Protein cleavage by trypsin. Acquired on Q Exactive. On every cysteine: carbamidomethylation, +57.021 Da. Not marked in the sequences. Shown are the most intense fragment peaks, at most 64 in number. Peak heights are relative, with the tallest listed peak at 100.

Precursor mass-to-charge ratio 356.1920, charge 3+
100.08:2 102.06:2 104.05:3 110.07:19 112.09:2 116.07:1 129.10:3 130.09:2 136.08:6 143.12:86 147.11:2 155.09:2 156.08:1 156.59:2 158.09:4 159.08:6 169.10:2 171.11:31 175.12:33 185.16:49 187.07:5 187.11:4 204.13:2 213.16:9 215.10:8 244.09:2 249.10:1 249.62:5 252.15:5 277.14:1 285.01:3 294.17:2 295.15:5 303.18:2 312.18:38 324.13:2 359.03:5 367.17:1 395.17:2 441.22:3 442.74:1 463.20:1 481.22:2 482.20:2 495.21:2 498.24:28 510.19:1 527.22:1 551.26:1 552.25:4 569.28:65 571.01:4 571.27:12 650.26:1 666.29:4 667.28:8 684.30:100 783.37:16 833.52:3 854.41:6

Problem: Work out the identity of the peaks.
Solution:
175.12: y1
312.18: y2
156.59: y2++
441.22: y3
498.24: y4
249.62: y4++
569.28: y5
684.30: y6
783.37: y7
854.41: y8
213.16: b2
158.09: y1-NH3
294.17: y2-H2O
295.15: y2-NH3
481.22: y4-NH3
551.26: y5-H2O
552.25: y5-NH3
666.29: y6-H2O
667.28: y6-NH3
185.16: a2
143.12: internal VA-CO
159.08: internal DA-CO
171.11: internal VA
187.07: internal DA
187.11: internal VD-CO
215.10: internal VD
244.09: internal DAG
324.13: internal GEH
395.17: internal AGEH
102.06: imm. E
110.07: imm. H
112.09: imm. R-NH3

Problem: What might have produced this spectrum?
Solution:
1. IVAVDAGEHR (confident, 99%)

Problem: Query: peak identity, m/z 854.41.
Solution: m/z 854.41: y8, the last 8 residues (AVDAGEHR), charge 1+.

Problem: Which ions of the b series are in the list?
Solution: b2.

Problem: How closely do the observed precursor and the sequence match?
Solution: Taking 356.1928 as the calculated m/z, the error equals -2.4 ppm.